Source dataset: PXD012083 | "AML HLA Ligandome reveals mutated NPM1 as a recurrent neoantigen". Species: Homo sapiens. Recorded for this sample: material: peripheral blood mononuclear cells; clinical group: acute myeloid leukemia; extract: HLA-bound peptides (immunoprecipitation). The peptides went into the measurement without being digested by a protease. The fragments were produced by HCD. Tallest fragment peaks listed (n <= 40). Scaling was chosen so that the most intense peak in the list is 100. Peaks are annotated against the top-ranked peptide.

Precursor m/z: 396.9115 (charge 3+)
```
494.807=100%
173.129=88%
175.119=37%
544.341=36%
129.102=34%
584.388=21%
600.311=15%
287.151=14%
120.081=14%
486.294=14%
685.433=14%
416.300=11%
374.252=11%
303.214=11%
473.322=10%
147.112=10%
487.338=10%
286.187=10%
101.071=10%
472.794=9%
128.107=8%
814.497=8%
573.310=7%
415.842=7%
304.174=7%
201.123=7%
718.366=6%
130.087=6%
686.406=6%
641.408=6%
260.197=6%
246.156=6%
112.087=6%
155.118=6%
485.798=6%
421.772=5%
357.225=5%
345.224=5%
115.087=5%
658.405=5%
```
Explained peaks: y1 +R = 175.119, y2 +K = 303.214, y3 +I = 416.300, y4 +A = 487.338, y5 +P = 584.388, y6 +T = 685.433, y8(2+) +FR = 494.807, y9(2+) +V = 544.341, b2 +TV = 201.123, y2-17 = 286.187, y8-18(2+) = 485.798, y8-17(2+) = 486.294, a2 = 173.129, internal-FR = 304.174, immonium R-17 = 112.087, immonium F = 120.081
Possible peptides: {"TVFRTPAIKR": "99%"}
Error: -1.0 ppm | Backbone bonds with an ion: 8 of 9 | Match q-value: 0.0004 | Protein match: Transcriptional activator Myb (MYB, P10242) | Protein's organism: Homo sapiens | Measured neutral mass: 1187.713 Da
Likely interfering peptide: SRIQDLVARK [z=3] - y1 = 147.112, b3 = 357.225, y3 = 374.252, y4 = 473.322, b5 = 600.311